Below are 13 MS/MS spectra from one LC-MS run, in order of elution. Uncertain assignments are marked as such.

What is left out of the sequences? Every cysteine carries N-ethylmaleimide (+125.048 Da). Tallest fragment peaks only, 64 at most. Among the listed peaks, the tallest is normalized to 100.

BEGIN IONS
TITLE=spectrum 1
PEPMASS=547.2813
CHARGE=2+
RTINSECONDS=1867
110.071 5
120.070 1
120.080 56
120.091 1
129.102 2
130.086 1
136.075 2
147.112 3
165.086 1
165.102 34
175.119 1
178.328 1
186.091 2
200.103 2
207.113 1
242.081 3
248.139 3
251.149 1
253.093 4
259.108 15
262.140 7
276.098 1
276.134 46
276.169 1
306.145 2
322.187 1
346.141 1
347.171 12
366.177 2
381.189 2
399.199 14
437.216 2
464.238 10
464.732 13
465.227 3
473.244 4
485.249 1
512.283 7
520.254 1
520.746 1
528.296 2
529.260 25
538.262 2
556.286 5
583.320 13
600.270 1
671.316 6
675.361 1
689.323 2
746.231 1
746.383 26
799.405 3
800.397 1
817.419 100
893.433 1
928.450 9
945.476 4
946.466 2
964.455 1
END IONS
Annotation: 147.11 y1, 262.14 y2, 399.20 y3, 512.28 y4, 583.32 y5, 746.38 y6, 817.42 y7, 945.48 y8, 473.24 y8++, 276.13 b2, 347.17 b3, 129.10 y1-H2O, 130.09 y1-NH3, 381.19 y3-H2O, 799.41 y7-H2O, 800.40 y7-NH3, 928.45 y8-NH3, 464.24 y8-H2O++, 464.73 y8-NH3++, 259.11 b2-NH3, 248.14 a2, 538.26 prec-NH3++, 200.10 QA internal, 251.15 LH internal, 253.09 HD internal, 306.15 AYA internal, 322.19 ALH internal, 366.18 LHD internal, 437.22 ALHD internal, 485.25 YALH internal, 110.07 immonium H, 120.08 immonium F, 136.08 immonium Y
Matches: {"FQAYALHDK selected as M+1": 0.90}
Explained intensity: 79%
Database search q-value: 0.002
Observed mass: 1092.548 Da (M+1 peak)

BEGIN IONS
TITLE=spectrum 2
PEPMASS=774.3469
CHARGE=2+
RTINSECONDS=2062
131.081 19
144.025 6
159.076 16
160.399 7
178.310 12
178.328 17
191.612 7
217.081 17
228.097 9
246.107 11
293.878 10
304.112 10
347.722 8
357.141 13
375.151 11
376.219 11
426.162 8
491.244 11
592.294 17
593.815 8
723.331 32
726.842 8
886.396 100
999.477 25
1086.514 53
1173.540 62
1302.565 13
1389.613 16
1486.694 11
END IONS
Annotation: 376.22 y3, 491.24 y4, 592.29 y5, 723.33 y6, 886.40 y7, 999.48 y8, 1086.51 y9, 1173.54 y10, 1389.61 y12, 159.08 b2, 246.11 b3, 375.15 b4, 228.10 b3-H2O, 357.14 b4-H2O, 131.08 a2, 217.08 SE internal, 304.11 SES internal
Matches: {"SASESSIYMTDTQK": 0.99}
Precursor mass error: -1.8 ppm
Explained intensity: 79%
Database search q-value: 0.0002
Observed mass: 1546.679 Da
Specificity: one end was not made by the enzyme

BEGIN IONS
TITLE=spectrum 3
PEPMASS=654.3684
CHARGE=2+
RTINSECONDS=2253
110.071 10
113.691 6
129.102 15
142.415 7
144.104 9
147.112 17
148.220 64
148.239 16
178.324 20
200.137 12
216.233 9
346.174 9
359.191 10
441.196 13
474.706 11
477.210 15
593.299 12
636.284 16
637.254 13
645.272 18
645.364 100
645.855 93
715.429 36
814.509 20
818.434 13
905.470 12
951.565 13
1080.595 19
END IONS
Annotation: 147.11 y1, 715.43 y7, 951.57 y9, 1080.60 y10, 593.30 b5, 129.10 y1-H2O, 477.21 b4-NH3, 200.14 a2, 645.36 prec-H2O++, 645.86 prec-NH3++, 110.07 immonium H
Matches: {"QVEHVGIVEAVK": 0.90}
Precursor mass error: -1.7 ppm
Explained intensity: 56%
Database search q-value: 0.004
Observed mass: 1306.722 Da
Specificity: one end was not made by the enzyme

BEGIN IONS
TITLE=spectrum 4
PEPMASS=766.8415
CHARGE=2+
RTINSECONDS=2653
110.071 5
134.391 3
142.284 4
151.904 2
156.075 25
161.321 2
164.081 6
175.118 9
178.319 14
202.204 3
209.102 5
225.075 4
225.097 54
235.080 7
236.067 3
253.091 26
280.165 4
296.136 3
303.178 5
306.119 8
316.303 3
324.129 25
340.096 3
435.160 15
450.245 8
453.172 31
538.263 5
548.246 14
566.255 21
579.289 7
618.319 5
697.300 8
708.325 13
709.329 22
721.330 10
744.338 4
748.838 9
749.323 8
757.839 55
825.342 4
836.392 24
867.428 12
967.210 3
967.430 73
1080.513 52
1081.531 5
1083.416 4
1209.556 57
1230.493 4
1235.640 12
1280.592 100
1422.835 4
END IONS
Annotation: 175.12 y1, 303.18 y2, 450.25 y3, 579.29 y4, 708.33 y5, 836.39 y6, 967.43 y7, 1080.51 y8, 1209.56 y9, 1280.59 y10, 709.33 y11++, 253.09 b2, 324.13 b3, 453.17 b4, 566.26 b5, 697.30 b6, 825.34 b7, 1230.49 b10, 235.08 b2-H2O, 236.07 b2-NH3, 306.12 b3-H2O, 435.16 b4-H2O, 548.25 b5-H2O, 225.10 a2, 296.14 a3, 538.26 a5, 757.84 prec-H2O++, 209.10 HA internal, 110.07 immonium H
Matches: {"N(+0.98)HAEIMQEEFQR": 0.99}
Precursor mass error: -2.7 ppm
Explained intensity: 82%
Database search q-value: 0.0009
Observed mass: 1531.668 Da

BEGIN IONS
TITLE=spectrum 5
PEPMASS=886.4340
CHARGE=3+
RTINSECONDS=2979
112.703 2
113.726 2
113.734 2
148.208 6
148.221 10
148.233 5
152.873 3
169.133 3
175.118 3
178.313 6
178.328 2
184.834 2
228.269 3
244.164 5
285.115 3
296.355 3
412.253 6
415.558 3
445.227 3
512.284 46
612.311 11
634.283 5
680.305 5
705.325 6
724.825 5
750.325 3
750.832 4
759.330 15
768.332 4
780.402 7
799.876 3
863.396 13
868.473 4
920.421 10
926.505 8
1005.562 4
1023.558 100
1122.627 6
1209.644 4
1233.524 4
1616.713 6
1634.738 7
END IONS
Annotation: 244.16 y2, 412.25 y4, 926.51 y10, 1023.56 y11, 512.28 y11++, 1122.63 y12, 1209.64 y13, 634.28 b6, 705.33 b7, 863.40 b9, 920.42 b10, 724.83 b16++, 768.33 b17++, 1634.74 b18, 680.31 b15-H2O++, 759.33 b17-H2O++, 1616.71 b18-H2O, 169.13 a2
Matches: {"PVHDANASAGPSESGASVPPFGAAAPAPK": 0.90}
Precursor mass error: -3.0 ppm
Explained intensity: 72%
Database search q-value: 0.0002
Observed mass: 2656.280 Da

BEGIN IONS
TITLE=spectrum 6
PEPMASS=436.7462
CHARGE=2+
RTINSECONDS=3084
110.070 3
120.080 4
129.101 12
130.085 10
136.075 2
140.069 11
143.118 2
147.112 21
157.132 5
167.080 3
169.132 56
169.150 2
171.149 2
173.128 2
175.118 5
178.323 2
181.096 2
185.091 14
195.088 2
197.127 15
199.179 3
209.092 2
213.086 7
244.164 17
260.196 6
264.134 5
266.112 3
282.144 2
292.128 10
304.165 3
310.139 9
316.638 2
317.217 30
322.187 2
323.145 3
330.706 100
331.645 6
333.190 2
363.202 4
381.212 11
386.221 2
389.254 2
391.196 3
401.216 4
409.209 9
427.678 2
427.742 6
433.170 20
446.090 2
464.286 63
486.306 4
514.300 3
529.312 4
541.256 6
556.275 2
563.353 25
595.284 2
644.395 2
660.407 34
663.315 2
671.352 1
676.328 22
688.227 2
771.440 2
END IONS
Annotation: 147.11 y1, 260.20 y2, 317.22 y3, 464.29 y4, 563.35 y5, 660.41 y6, 330.71 y6++, 213.09 b2, 310.14 b3, 409.21 b4, 556.28 b5, 129.10 y1-H2O, 130.09 y1-NH3, 292.13 b3-H2O, 391.20 b4-H2O, 595.28 b6-H2O, 185.09 a2, 282.14 a3, 381.21 a4, 427.74 prec-H2O++, 169.13 PV-CO internal, 197.13 PV internal, 304.17 VFG internal, 401.22 PVFG internal, 514.30 PVFGL internal, 120.08 immonium F
Matches: {"(-18.01)-ETPVFGLK": 0.70, "anything else": 0.30}
Observed mass: 871.478 Da

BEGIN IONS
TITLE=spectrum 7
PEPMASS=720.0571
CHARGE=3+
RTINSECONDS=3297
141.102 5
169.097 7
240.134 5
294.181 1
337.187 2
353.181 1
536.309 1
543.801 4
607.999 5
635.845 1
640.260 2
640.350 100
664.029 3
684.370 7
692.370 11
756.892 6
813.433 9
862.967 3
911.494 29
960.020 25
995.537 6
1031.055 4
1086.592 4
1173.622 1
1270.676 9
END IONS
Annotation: 692.37 y14++, 756.89 y15++, 813.43 y16++, 862.97 y17++, 911.49 y18++, 960.02 y19++, 640.35 y19+++, 995.54 y20++, 664.03 y20+++, 1031.06 y21++, 169.10 b2, 240.13 b3, 337.19 b4, 141.10 a2, 294.18 PPV internal, 536.31 PPVLE internal
Matches: {"PAAPPVLEPVGSVAERPASSAR": 0.90}
Precursor mass error: -2.2 ppm
Explained intensity: 87%
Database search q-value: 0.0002
Observed mass: 2157.149 Da

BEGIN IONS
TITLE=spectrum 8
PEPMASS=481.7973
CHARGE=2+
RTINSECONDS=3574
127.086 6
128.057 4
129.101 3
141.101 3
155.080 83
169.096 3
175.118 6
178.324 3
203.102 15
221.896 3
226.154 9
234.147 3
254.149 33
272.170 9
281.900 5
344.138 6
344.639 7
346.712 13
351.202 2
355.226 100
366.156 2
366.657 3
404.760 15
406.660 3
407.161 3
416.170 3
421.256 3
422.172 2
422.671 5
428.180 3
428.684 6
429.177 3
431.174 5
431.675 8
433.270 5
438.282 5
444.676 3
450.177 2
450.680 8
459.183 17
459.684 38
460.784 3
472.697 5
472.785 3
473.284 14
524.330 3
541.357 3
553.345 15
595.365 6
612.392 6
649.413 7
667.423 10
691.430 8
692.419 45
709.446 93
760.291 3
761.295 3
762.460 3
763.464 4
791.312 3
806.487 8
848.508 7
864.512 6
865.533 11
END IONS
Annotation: 175.12 y1, 272.17 y2, 541.36 y4, 612.39 y5, 709.45 y6, 355.23 y6++, 404.76 y7++, 865.53 y8, 433.27 y8++, 155.08 b2, 254.15 b3, 351.20 b4, 691.43 b7, 524.33 y4-NH3, 595.37 y5-NH3, 692.42 y6-NH3, 346.71 y6-NH3++, 848.51 y8-NH3, 127.09 a2, 226.15 a3, 473.28 prec-NH3++, 141.10 PA-CO internal, 169.10 PA internal, 438.28 PALR internal
Matches: {"PGVPALRPR": 0.99}
Precursor mass error: -2.2 ppm
Explained intensity: 67%
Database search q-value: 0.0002
Observed mass: 961.580 Da
Specificity: one end was not made by the enzyme

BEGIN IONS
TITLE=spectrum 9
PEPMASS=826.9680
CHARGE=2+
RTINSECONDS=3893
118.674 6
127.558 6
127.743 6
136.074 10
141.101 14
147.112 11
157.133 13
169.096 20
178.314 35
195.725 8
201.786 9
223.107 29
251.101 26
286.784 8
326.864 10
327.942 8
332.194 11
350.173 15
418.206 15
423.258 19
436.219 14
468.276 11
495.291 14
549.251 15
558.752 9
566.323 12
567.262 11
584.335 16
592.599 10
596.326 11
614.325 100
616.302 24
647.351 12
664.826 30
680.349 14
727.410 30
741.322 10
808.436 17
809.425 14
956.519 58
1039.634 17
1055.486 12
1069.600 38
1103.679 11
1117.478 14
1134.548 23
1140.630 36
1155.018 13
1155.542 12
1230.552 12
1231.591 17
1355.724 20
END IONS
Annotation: 147.11 y1, 332.19 y3, 614.33 y6, 727.41 y7, 956.52 y9, 1069.60 y10, 1140.63 y11, 1355.72 y14, 584.34 b7, 1039.63 b11, 495.29 b6-H2O, 566.32 b7-H2O, 157.13 a2
Matches: {"ALLGSAALTQIPNAQGK": 0.99}
Precursor mass error: -2.6 ppm
Explained intensity: 40%
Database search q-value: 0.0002
Observed mass: 1651.921 Da
Specificity: one end was not made by the enzyme

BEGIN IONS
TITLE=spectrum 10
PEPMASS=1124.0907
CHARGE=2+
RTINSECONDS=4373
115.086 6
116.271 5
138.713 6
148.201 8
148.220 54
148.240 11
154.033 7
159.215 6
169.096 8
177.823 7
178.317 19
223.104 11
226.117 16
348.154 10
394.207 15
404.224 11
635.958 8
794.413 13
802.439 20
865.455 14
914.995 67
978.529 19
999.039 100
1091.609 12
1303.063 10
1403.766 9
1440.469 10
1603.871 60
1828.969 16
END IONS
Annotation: 404.22 y3, 794.41 y6, 865.46 y7, 978.53 y8, 1091.61 y9, 1603.87 y14, 802.44 y14++, 1828.97 y16, 915.00 y16++, 999.04 y18++, 348.15 b3, 223.10 a2, 169.10 PA internal, 226.12 PQ internal, 394.21 PAPQ internal
Matches: {"SYPAPQPTNSLLLAYQVQTR": 0.90}
Precursor mass error: -1.2 ppm
Explained intensity: 70%
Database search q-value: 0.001
Observed mass: 2246.167 Da
Specificity: one end was not made by the enzyme

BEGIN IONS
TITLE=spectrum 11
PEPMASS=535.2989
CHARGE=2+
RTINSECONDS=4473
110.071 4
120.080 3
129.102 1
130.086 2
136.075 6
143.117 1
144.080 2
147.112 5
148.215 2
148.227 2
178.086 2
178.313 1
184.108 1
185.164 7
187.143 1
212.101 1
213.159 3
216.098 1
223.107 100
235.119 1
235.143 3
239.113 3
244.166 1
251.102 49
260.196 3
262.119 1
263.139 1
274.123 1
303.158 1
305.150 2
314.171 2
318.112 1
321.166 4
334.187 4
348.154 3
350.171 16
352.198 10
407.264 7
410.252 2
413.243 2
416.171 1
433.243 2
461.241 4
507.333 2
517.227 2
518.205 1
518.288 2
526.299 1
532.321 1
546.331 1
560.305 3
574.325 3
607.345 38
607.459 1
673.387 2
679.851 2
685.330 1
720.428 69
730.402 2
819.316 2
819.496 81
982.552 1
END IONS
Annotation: 147.11 y1, 260.20 y2, 407.26 y3, 607.35 y5, 720.43 y6, 819.50 y7, 410.25 y7++, 982.55 y8, 251.10 b2, 350.17 b3, 129.10 y1-H2O, 130.09 y1-NH3, 223.11 a2, 526.30 prec-H2O++, 185.16 VI-CO internal, 213.16 VI internal, 235.14 YV-CO internal, 263.14 YV internal, 314.17 IAE internal, 348.15 AEF internal, 461.24 IAEF internal, 120.08 immonium F, 136.08 immonium Y
Matches: {"SYVIAEFLK": 0.99}
Precursor mass error: -2.1 ppm
Explained intensity: 83%
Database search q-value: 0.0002
Observed mass: 1068.583 Da
Specificity: one end was not made by the enzyme

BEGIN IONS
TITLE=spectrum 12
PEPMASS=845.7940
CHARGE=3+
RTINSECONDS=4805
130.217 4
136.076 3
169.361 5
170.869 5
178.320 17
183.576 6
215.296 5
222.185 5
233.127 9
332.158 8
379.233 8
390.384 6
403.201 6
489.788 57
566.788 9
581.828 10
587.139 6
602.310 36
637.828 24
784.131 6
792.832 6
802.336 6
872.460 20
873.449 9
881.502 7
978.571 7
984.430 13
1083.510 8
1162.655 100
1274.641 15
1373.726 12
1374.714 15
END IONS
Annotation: 978.57 y10, 489.79 y10++, 1162.66 y12, 581.83 y12++, 872.46 b9, 566.79 b11++, 602.31 b12++, 1274.64 b13, 637.83 b13++, 1373.73 b14, 332.16 APY internal, 379.23 PPLA internal, 136.08 immonium Y
Matches: {"AN(+0.98)GHLPPLAPYAAVPSPPAPIVSAAR": 0.50, "anything else": 0.50}
Observed mass: 2534.360 Da

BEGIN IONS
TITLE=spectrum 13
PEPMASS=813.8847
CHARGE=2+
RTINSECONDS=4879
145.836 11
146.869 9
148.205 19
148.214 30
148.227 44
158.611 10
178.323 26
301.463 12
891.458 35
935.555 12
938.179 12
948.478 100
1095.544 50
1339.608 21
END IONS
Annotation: 891.46 y7, 948.48 y8, 1095.54 y9, 1339.61 y11
Matches: {"SSLDEFGPETLFQ(+0.98)R": 0.80, "anything else": 0.20}
Observed mass: 1625.755 Da

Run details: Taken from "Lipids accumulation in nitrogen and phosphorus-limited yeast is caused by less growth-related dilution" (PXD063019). Species listed for the study: Yarrowia lipolytica and Rhodotorula toruloides. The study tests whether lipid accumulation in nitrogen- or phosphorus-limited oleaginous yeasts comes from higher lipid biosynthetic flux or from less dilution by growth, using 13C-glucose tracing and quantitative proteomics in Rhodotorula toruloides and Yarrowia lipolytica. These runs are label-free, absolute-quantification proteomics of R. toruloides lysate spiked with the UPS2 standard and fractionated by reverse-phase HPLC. Sample conditions: strain: IFO0880; material: cells; method: label-free data-dependent acquisition, Orbitrap Fusion Lumos. Digestion was done with trypsin. Fragmentation method: HCD.